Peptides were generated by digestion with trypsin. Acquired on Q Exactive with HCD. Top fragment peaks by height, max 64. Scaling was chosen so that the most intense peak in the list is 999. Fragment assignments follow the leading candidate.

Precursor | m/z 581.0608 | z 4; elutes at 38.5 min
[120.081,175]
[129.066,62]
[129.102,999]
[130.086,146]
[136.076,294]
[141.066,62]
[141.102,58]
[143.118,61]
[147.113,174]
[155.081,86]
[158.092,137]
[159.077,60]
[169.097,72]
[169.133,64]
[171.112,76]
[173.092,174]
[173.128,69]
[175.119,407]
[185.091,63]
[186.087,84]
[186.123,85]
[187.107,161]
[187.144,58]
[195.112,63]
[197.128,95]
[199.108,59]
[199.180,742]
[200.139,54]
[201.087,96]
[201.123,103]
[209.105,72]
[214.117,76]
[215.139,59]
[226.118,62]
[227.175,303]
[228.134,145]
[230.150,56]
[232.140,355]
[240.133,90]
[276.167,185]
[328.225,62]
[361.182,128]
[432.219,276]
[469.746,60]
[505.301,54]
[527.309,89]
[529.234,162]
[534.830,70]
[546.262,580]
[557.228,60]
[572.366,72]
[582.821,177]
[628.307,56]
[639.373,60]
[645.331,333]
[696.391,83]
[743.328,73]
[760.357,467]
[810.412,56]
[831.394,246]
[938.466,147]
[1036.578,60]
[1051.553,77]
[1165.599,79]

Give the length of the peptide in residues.
A total of 22 residues.

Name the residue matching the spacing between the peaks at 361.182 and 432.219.
For a gap of 71.037, the match is alanine (A), with residue mass 71.037.

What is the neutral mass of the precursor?
The expression (m/z − 1.00728) × 4 evaluates to 2320.214 Da.

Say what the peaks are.
175.119 → y1
232.140 → y2
361.182 → y3
432.219 → y4
546.262 → y5
645.331 → y6
760.357 → y7
831.394 → y8
227.175 → b2
328.225 → b3
1036.578 → b10
582.821 → b11^2+
696.391 → b13^2+
158.092 → y1-NH3
529.234 → y5-NH3
628.307 → y6-NH3
743.328 → y7-NH3
199.180 → a2
141.066 → internal AS-H2O
143.118 → internal VA-CO
155.081 → internal TA-H2O
159.077 → internal AS
169.097 → internal SV-H2O
171.112 → internal VA
173.092 → internal TA
186.087 → internal NA
186.123 → internal NV-CO
187.107 → internal SV
187.144 → internal IT-CO
197.128 → internal IT-H2O
200.139 → internal AK
201.087 → internal AE
209.105 → internal HA
214.117 → internal NV
215.139 → internal IT
228.134 → internal VQ

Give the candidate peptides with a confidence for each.
LITAKDHASVQLNVADVNAEGR [99%]

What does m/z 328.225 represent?
For m/z 328.225, the assignment is b3: the first 3 residues (LIT), charge 1+.

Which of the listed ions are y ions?
y1, y2, y3, y4, y5, y6, y7 and y8.